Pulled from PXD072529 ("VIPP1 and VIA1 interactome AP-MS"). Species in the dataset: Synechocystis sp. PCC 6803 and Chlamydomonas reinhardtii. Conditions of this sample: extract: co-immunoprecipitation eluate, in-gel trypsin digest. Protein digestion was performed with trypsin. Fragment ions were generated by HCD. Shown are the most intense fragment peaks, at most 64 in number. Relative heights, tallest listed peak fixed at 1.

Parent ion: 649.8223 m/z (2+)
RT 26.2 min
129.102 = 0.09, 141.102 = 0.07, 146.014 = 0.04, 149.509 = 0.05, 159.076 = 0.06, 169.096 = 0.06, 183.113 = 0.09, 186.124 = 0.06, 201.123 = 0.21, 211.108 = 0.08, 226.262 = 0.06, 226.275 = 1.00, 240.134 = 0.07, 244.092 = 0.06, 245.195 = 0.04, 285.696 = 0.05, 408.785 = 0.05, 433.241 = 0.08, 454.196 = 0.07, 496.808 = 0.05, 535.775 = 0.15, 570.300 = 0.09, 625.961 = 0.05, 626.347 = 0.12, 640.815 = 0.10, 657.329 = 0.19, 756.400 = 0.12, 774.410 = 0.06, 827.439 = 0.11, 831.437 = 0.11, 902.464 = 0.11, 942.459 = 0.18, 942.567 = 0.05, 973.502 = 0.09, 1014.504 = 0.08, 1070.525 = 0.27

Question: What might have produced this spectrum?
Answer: EVGADAVSHGATGK
Probability: 0.99

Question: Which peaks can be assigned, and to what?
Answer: 129.102 y1-H2O, 186.124 y2-H2O, 201.123 a2, 211.108 b2-H2O, 244.092 int. GAD, 433.241 y5, 454.196 b5-H2O, 570.300 y6, 640.815 precursor-H2O++, 657.329 y7, 756.400 y8, 827.439 y9, 942.459 y10, 1070.525 y12

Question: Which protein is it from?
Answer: argininosuccinate synthase (CHLRE_09g416050v5, A8J506, Chlamydomonas reinhardtii), residues 145 to 158.